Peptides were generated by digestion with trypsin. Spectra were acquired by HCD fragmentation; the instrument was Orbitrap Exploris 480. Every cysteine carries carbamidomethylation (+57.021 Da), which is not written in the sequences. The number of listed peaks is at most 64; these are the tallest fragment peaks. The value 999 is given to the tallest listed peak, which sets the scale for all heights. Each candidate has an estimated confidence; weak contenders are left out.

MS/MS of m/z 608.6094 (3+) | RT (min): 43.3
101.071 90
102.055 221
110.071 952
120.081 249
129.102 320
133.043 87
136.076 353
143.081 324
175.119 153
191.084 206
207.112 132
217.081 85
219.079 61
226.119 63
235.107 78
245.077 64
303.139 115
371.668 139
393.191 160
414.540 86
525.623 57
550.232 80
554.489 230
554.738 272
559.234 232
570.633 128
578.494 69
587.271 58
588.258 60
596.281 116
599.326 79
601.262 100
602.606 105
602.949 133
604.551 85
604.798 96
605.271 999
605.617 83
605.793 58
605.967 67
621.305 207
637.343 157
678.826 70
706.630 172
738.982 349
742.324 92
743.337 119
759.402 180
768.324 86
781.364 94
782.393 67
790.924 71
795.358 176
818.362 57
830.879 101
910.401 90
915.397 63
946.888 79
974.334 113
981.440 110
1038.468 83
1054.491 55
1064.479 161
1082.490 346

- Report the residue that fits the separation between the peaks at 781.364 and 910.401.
  The separation is 129.037, consistent with glutamate (E) at residue mass 129.043.

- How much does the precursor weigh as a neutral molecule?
  1822.806 Da, which is the difference m/z − 1.00728 multiplied by 3.

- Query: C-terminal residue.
  It is arginine (R).

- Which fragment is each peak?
  175.119 is y1 +R, 393.191 is y3 +SM, 605.271 is y5 +PD, 303.139 is y5(2+), 742.324 is y6 +H, 371.668 is y6(2+), 795.358 is y14(2+), 830.879 is y15(2+) +A, 235.107 is b2 +YA, 781.364 is b7, 910.401 is b8 +E, 981.440 is b9 +A, 1082.490 is b10 +T, 1064.479 is b10-18, 207.112 is a2, 1054.491 is a10, 602.606 is p-18(3+), 191.084 is int. SM-28, 217.081 is int. DE-28, 219.079 is int. SM, 245.077 is int. DE, 102.055 is Imm-E, 110.071 is Imm-H, 120.081 is Imm-F, 136.076 is Imm-Y

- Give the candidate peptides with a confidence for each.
  YAFGRADEATHPDSMR
Confidence: 0.99